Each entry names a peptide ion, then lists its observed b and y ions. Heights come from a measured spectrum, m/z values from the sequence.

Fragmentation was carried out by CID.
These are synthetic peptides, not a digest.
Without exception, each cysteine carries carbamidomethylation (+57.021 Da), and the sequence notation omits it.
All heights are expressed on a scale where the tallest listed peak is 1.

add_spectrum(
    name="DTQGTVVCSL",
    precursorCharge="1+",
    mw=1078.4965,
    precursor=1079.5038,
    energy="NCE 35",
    ms2=[(379.165,0.06,"y3+"),(402.162,0.01,"b4+"),(478.233,0.09,"y4+"),(503.210,0.03,"b5+"),(577.301,0.09,"y5+"),(602.278,0.48,"b6+"),(678.349,0.03,"y6+"),(701.346,1.00,"b7+"),(735.371,0.24,"y7+"),(861.377,0.72,"b8+"),(863.429,0.31,"y8+"),(948.409,0.83,"b9+"),(964.477,0.05,"y9+")]
)

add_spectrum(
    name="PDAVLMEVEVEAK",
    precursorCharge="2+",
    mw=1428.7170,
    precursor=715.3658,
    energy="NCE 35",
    ms2=[(213.087,0.07,"b2+"),(218.150,0.05,"y2+"),(284.124,0.27,"b3+"),(337.690,0.07,"y6++"),(347.193,0.05,"y3+"),(383.193,0.27,"b4+"),(446.261,0.15,"y4+"),(496.277,0.29,"b5+"),(575.304,0.20,"y5+"),(609.326,0.24,"y11++"),(627.317,0.20,"b6+"),(666.839,0.05,"y12++"),(674.372,0.29,"y6+"),(756.360,0.15,"b7+"),(803.415,0.46,"y7+"),(855.428,0.10,"b8+"),(934.455,0.98,"y8+"),(984.471,0.17,"b9+"),(1047.539,1.00,"y9+"),(1083.539,0.15,"b10+"),(1146.608,0.12,"y10+"),(1212.582,0.15,"b11+"),(1217.645,0.15,"y11+"),(1283.619,0.05,"b12+"),(1332.672,0.05,"y12+")]
)

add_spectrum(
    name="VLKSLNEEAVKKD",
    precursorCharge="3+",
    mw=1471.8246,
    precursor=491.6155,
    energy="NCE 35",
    ms2=[(213.160,0.10,"b2+"),(245.155,0.04,"y4++"),(262.140,0.08,"y2+"),(280.674,0.08,"y5++"),(328.211,0.01,"b6++"),(341.255,0.02,"b3+"),(345.195,0.07,"y6++"),(390.235,0.07,"y3+"),(392.732,0.03,"b7++"),(409.716,0.05,"y7++"),(428.287,0.04,"b4+"),(457.253,0.05,"b8++"),(466.738,0.08,"y8++"),(523.280,0.06,"y9++"),(541.371,0.02,"b5+"),(542.306,0.02,"b10++"),(560.340,0.18,"y5+"),(566.796,0.41,"y10++"),(606.353,0.06,"b11++"),(630.843,1.00,"y11++"),(655.414,0.03,"b6+"),(670.401,0.20,"b12++"),(687.385,0.37,"y12++"),(689.383,0.06,"y6+"),(784.456,0.06,"b7+"),(818.425,0.02,"y7+"),(913.499,0.02,"b8+"),(984.536,0.01,"b9+"),(1083.604,0.02,"b10+")]
)

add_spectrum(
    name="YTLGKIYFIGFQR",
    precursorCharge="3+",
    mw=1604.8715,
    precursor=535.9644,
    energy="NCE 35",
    ms2=[(175.119,0.04,"y1+"),(225.627,0.01,"y3++"),(254.137,0.02,"y4++"),(265.118,0.10,"b2+"),(303.178,0.05,"y2+"),(310.679,0.09,"y5++"),(378.202,0.01,"b3+"),(384.214,0.05,"y6++"),(420.237,0.03,"b7++"),(435.224,0.03,"b4+"),(450.246,0.23,"y3+"),(465.745,0.03,"y7++"),(493.771,0.11,"b8++"),(507.267,1.00,"y4+"),(522.287,0.04,"y8++"),(550.313,0.13,"b9++"),(563.319,0.07,"b5+"),(578.824,0.10,"b10++"),(586.335,0.02,"y9++"),(614.846,0.16,"y10++"),(620.352,0.17,"y5+"),(652.358,0.02,"b11++"),(671.388,0.90,"y11++"),(676.403,0.06,"b6+"),(716.387,0.02,"b12++"),(721.911,0.14,"y12++"),(767.420,0.04,"y6+"),(839.466,0.05,"b7+"),(986.535,0.19,"b8+"),(1043.567,0.02,"y8+"),(1099.619,0.01,"b9+")]
)

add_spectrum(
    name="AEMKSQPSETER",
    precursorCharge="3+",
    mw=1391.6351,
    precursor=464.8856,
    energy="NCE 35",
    ms2=[(175.119,0.02,"y1+"),(201.087,0.17,"b2+"),(332.127,0.02,"b3+"),(338.160,0.07,"b6++"),(359.672,0.29,"y6++"),(386.687,0.02,"b7++"),(405.209,0.09,"y3+"),(430.203,0.14,"b8++"),(494.724,0.03,"b9++"),(531.265,0.07,"y9++"),(534.252,0.16,"y4+"),(545.248,0.01,"b10++"),(547.254,0.01,"b5+"),(596.785,1.00,"y10++"),(609.769,0.02,"b11++"),(621.284,0.06,"y5+"),(661.306,0.04,"y11++"),(675.313,0.16,"b6+"),(718.337,0.10,"y6+")]
)

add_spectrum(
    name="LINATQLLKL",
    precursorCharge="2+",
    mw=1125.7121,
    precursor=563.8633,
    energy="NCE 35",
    ms2=[(227.175,0.15,"b2+"),(260.197,0.37,"y2+"),(341.218,0.07,"b3+"),(373.281,0.11,"y3+"),(412.255,0.09,"b4+"),(450.779,0.12,"y8++"),(486.365,0.12,"y4+"),(498.316,0.53,"b9++"),(507.321,0.09,"y9++"),(513.303,0.09,"b5+"),(614.424,0.08,"y5+"),(641.362,0.19,"b6+"),(715.471,0.20,"y6+"),(754.446,0.17,"b7+"),(786.508,0.16,"y7+"),(867.530,1.00,"b8+"),(900.551,0.72,"y8+"),(995.625,0.12,"b9+"),(1013.635,0.03,"y9+")]
)

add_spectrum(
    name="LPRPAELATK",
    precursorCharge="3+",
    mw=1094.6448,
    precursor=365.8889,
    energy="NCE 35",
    ms2=[(216.644,0.01,"y4++"),(319.198,0.05,"y3+"),(332.692,0.06,"b6++"),(389.235,0.02,"b7++"),(432.282,0.04,"y4+"),(443.261,0.06,"y8++"),(491.788,1.00,"y9++"),(664.378,0.02,"b6+")]
)

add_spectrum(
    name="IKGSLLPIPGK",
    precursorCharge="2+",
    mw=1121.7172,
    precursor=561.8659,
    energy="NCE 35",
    ms2=[(204.134,0.03,"y2+"),(242.186,0.12,"b2+"),(301.187,0.52,"y3+"),(386.240,0.02,"b4+"),(414.271,0.03,"y4+"),(499.324,0.09,"b5+"),(505.324,0.30,"y10++"),(511.324,0.28,"y5+"),(612.408,0.24,"b6+"),(624.408,0.12,"y6+"),(709.461,0.02,"b7+"),(737.492,0.08,"y7+"),(822.545,0.67,"b8+"),(824.524,0.07,"y8+"),(881.545,1.00,"y9+"),(919.598,0.02,"b9+"),(976.619,0.02,"b10+")]
)

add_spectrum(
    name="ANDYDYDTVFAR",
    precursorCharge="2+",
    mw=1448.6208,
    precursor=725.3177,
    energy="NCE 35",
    ms2=[(246.156,0.11,"y2+"),(301.114,0.19,"b3+"),(354.687,0.02,"y6++"),(393.224,0.68,"y3+"),(436.219,0.15,"y7++"),(464.178,0.17,"b4+"),(492.293,0.25,"y4+"),(493.733,0.06,"y8++"),(575.264,0.04,"y9++"),(579.205,0.36,"b5+"),(593.341,0.34,"y5+"),(632.778,0.11,"y10++"),(689.799,0.64,"y11++"),(708.367,1.00,"y6+"),(742.268,0.13,"b6+"),(857.295,0.17,"b7+"),(871.431,0.68,"y7+"),(958.342,0.13,"b8+"),(986.458,0.85,"y8+"),(1057.411,0.28,"b9+"),(1149.521,0.40,"y9+"),(1204.479,0.08,"b10+"),(1264.548,0.36,"y10+"),(1275.516,0.06,"b11+")]
)

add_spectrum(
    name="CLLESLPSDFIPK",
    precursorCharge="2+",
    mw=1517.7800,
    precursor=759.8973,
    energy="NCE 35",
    ms2=[(244.166,0.10,"y2+"),(274.122,0.07,"b2+"),(357.250,0.03,"y3+"),(387.206,0.15,"b3+"),(504.318,0.03,"y4+"),(516.249,0.12,"b4+"),(603.281,0.06,"b5+"),(619.345,0.01,"y5+"),(623.340,0.03,"y11++"),(706.377,0.04,"y6+"),(716.365,0.27,"b6+"),(803.430,1.00,"y7+"),(916.514,0.16,"y8+"),(1003.546,0.33,"y9+"),(1015.477,0.03,"b9+"),(1132.589,0.23,"y10+"),(1162.545,0.03,"b10+"),(1245.672,0.16,"y11+"),(1275.629,0.16,"b11+")]
)

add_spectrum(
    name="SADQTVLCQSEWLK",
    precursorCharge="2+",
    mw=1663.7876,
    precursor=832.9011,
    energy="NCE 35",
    ms2=[(260.197,0.02,"y2+"),(274.103,0.01,"b3+"),(402.162,0.05,"b4+"),(446.276,0.11,"y3+"),(503.210,0.06,"b5+"),(532.266,0.01,"y8++"),(575.319,0.17,"y4+"),(602.278,0.22,"b6+"),(662.351,0.20,"y5+"),(696.353,0.06,"y11++"),(715.362,0.18,"b7+"),(753.867,0.09,"y12++"),(789.385,0.02,"y13++"),(790.409,0.20,"y6+"),(875.393,0.05,"b8+"),(950.440,0.56,"y7+"),(1003.451,0.07,"b9+"),(1063.524,1.00,"y8+"),(1090.483,0.11,"b10+"),(1162.593,0.23,"y9+"),(1219.526,0.09,"b11+"),(1263.640,0.15,"y10+"),(1405.605,0.11,"b12+"),(1518.689,0.15,"b13+")]
)

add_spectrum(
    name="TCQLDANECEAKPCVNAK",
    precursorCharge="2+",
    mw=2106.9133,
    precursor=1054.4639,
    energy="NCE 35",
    ms2=[(332.193,0.04,"y3+"),(503.228,0.09,"b4+"),(588.779,0.02,"y10++"),(618.255,0.16,"b5+"),(653.300,0.07,"y11++"),(688.345,1.00,"y6+"),(689.292,0.23,"b6+"),(745.840,0.19,"y13++"),(803.335,0.07,"b7+"),(816.440,0.18,"y7+"),(887.477,0.23,"y8+"),(888.871,0.11,"b15++"),(923.925,0.04,"y16++"),(932.378,0.04,"b8+"),(981.411,0.09,"b17++"),(1016.519,0.05,"y9+"),(1092.408,0.04,"b9+"),(1176.550,0.14,"y10+"),(1221.451,0.04,"b10+"),(1292.488,0.07,"b11+"),(1305.593,0.12,"y11+"),(1419.635,0.21,"y12+"),(1420.583,0.28,"b12+"),(1490.673,0.14,"y13+"),(1605.700,0.04,"y14+"),(1718.784,0.04,"y15+"),(1776.735,0.04,"b15+")]
)